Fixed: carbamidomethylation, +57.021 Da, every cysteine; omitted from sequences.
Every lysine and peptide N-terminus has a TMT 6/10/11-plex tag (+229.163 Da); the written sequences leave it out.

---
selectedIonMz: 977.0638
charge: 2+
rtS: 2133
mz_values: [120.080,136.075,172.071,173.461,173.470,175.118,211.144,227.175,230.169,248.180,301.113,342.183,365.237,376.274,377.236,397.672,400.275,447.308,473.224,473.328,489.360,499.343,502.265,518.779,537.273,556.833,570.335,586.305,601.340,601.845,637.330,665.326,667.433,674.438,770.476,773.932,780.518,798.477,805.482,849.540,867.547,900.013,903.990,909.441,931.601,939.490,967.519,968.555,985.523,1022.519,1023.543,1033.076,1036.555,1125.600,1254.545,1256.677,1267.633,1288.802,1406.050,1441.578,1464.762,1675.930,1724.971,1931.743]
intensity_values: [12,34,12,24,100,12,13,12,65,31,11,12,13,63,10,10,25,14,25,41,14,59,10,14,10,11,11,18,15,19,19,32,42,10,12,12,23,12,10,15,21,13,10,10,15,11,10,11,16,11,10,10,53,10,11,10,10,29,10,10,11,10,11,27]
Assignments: cleaved tag at 230.169, y1 at 376.274, b3 at 665.326, y9 at 1288.802, a3 at 637.330, y6 at 931.601, y2 at 489.360, Imm-F at 120.080, precursor-NH3^2+ at 968.555, b6 at 1022.519, b10 at 1464.762, b1 at 377.236, b5 at 909.441, b2 at 537.273
Top hit: FCQPFIIESLLK (0.99)
Modifications: only the fixed ones; Monoisotopic mass: 1952.1211 Da; Precursor error: -4.1 ppm; Matched intensity: 25%; Cleavages seen: 7 of 11; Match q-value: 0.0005; Protein: ATPase-like protein (CTHT_0069260, G0SHA0); Protein positions: 287-298; Order not shown by the fragments: P4-F5, I7-L10

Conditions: Species of origin: Thermochaetoides thermophila. Sample conditions: strain: CGMCC 3.17990; material: mycelium; medium: CCM medium; time: 3 days growth; temperature: 30, 50 and 55 °C mixed in one TMT set; fraction: 7. Peptides were generated by digestion with trypsin. Fragmentation: HCD; instrument: Q Exactive Plus.